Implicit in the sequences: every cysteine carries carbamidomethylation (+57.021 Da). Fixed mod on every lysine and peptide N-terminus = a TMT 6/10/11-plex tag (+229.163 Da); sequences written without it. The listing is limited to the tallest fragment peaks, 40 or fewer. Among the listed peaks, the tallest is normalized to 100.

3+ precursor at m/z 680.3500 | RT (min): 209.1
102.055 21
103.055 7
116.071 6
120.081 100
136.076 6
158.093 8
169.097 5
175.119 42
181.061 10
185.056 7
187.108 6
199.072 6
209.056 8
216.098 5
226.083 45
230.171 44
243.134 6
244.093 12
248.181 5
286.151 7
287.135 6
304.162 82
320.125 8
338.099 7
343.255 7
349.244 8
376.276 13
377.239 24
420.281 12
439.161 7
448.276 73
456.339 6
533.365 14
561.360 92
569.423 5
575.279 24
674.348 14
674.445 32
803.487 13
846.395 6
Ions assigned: 175.12 y1, 304.16 y2, 575.28 y5, 674.35 y6, 846.40 y8, 377.24 b1, 448.28 b2, 561.36 b3, 674.45 b4, 803.49 b5, 158.09 y1-NH3, 286.15 y2-H2O, 287.14 y2-NH3, 349.24 a1, 420.28 a2, 533.37 a3, 216.10 EN-CO internal, 226.08 EN-H2O internal, 243.13 IE internal, 244.09 EN internal, 320.13 FGD internal, 102.06 imm. E, 120.08 imm. F, 230.17 intact tag
Candidate sequences: {"FAIIENEFGDVGVDER": "99%"}
Chemical formula: C88[13C]4H140N21[15N]O30; Calculated mass: 2038.0210 Da; Precursor error: +3.5 ppm; Bond coverage: 10 of 15

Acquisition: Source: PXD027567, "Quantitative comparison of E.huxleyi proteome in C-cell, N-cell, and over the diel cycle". Organism(s): Emiliania huxleyi. The protein sample was treated with trypsin for digestion. Fragmentation: HCD; instrument: Q Exactive HF.